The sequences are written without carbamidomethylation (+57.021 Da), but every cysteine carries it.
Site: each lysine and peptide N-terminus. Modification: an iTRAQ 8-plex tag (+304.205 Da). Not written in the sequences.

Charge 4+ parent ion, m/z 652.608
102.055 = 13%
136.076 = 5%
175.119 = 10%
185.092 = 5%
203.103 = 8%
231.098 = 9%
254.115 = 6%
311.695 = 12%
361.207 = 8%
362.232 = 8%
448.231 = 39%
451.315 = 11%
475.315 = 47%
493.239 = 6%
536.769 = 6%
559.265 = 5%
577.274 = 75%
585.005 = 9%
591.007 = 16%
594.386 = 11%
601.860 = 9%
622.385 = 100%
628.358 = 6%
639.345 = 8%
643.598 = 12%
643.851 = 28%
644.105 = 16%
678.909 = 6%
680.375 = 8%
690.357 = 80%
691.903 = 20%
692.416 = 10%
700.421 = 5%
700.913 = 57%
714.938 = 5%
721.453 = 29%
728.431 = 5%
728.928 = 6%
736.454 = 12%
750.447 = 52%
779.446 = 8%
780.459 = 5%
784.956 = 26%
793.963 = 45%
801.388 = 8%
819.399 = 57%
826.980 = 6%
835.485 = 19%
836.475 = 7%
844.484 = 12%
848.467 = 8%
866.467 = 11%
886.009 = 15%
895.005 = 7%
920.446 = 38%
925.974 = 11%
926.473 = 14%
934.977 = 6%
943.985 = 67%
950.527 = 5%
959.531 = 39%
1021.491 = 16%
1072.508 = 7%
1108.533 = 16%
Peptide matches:
1. GLFVPDRLPTVSTTELESWR, 99%
Chemical formula: C111[13C]7H187N30[15N]O35; Cleavages seen: 14 of 19; Protein: Threonine synthase N-terminal domain-containing protein (PTTT1_LOCUS20348, A0A8J9SKX7); Location: 31-50; Taxon: Phaeodactylum tricornutum; Residues the ladder does not order: P5-L8, P9-T10, S18-W19
Matched peaks: 175.119 -> y1, 448.231 -> y3, 577.274 -> y4, 690.357 -> y5, 819.399 -> y6, 920.446 -> y7, 1021.491 -> y8, 1108.533 -> y9, 943.985 -> y16++, 362.232 -> b1, 475.315 -> b2, 622.385 -> b3, 721.453 -> b4, 601.860 -> b8++, 700.913 -> b10++, 750.447 -> b11++, 793.963 -> b12++, 844.484 -> b13++, 895.005 -> b14++, 959.531 -> b15++, 559.265 -> y4-H2O, 801.388 -> y6-H2O, 934.977 -> y16-H2O++, 691.903 -> b10-H2O++, 784.956 -> b12-H2O++, 835.485 -> b13-H2O++, 886.009 -> b14-H2O++, 950.527 -> b15-H2O++, 594.386 -> a3, 185.092 -> int. TT-H2O, 203.103 -> int. TT, 231.098 -> int. TE, 680.375 -> int. PDRLPT, 102.055 -> imm. E

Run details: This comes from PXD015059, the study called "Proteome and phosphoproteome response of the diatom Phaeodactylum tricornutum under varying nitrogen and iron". Organism of origin: Phaeodactylum tricornutum. The sample: material: cells. The protease here was trypsin. MS used: LTQ Orbitrap Velos.